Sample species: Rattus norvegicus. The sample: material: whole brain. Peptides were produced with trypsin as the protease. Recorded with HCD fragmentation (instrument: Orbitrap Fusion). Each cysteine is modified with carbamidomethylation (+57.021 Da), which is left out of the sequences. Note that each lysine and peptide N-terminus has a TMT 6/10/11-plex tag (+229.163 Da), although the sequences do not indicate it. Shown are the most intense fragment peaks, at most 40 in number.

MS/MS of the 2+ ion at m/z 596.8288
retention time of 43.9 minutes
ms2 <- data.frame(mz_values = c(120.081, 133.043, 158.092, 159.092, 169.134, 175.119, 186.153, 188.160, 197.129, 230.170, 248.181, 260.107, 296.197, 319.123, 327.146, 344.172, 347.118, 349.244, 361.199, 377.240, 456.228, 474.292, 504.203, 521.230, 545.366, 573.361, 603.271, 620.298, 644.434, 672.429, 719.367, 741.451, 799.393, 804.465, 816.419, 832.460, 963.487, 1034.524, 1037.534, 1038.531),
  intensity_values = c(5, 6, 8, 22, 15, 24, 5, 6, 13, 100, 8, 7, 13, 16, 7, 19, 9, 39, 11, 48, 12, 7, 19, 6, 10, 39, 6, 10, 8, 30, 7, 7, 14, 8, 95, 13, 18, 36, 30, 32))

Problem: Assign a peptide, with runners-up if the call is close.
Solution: FPVVCWR - almost certain

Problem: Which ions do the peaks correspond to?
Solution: Imm-F (120.081) | Imm-C(cam) (133.043) | y1-NH3+ (158.092) | Imm-W (159.092) | int(PV-CO) (169.134) | y1+ (175.119) | int(PV) (197.129) | tag ion (230.170) | int(VC) (260.107) | int(PVV) (296.197) | int(CW-CO) (319.123) | y2-NH3+ (344.172) | int(CW) (347.118) | a1+ (349.244) | y2+ (361.199) | b1+ (377.240) | int(PVVC) (456.228) | b2+ (474.292) | y3-NH3+ (504.203) | y3+ (521.230) | a3+ (545.366) | b3+ (573.361) | y4-NH3+ (603.271) | y4+ (620.298) | a4+ (644.434) | b4+ (672.429) | y5+ (719.367) | y6-NH3+ (799.393) | a5+ (804.465) | y6+ (816.419) | b5+ (832.460)

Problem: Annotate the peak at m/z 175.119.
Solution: At m/z 175.119: y1+, corresponding to the last residue (R), charge 1+.

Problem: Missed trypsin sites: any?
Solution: Zero.